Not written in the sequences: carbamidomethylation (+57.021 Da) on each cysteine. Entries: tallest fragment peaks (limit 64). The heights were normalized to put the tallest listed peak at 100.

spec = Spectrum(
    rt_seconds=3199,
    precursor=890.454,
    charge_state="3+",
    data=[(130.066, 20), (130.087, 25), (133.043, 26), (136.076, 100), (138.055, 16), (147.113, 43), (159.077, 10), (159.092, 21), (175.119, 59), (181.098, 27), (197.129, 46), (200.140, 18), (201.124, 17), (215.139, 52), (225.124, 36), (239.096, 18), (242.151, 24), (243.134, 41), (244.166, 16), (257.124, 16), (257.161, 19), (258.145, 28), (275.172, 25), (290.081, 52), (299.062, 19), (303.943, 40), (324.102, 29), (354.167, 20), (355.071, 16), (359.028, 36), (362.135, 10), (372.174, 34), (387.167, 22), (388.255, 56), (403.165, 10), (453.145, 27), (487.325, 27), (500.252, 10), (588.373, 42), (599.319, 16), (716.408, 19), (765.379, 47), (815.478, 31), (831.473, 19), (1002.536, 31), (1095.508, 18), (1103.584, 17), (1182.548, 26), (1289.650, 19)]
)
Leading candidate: AKQQFLVYCEIDATGNGWTVLQK (very high)
Modifications: only the fixed ones | Calculated mass: 2668.3319 Da | Bonds covered: 12 of 22 | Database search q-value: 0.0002 | Protein: Fibrinogen gamma chain (FGG, F6W2Y1) | Position in protein: 207-229 | Species: Equus caballus | Stretches of unproven order: A1-K2, Q3-L6, Y8-I11, D12-A13, G15-N16, G17-W18
Marked peaks:
mz,ion
130.087,y1-17
133.043,imm. C(cam)
136.076,imm. Y
147.113,y1
159.092,imm. W
200.140,b2
244.166,y4^2
257.161,y2-18
258.145,y2-17
275.172,y2
388.255,y3
403.165,internal CEI
453.145,internal YCE
487.325,y4
588.373,y5
716.408,b6
815.478,b7
831.473,y7
1002.536,y9
1103.584,y10
1289.650,y12

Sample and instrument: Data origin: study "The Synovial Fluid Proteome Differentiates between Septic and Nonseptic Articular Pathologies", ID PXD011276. Sample: Equus caballus. The digesting enzyme was trypsin. MS used: Q Exactive.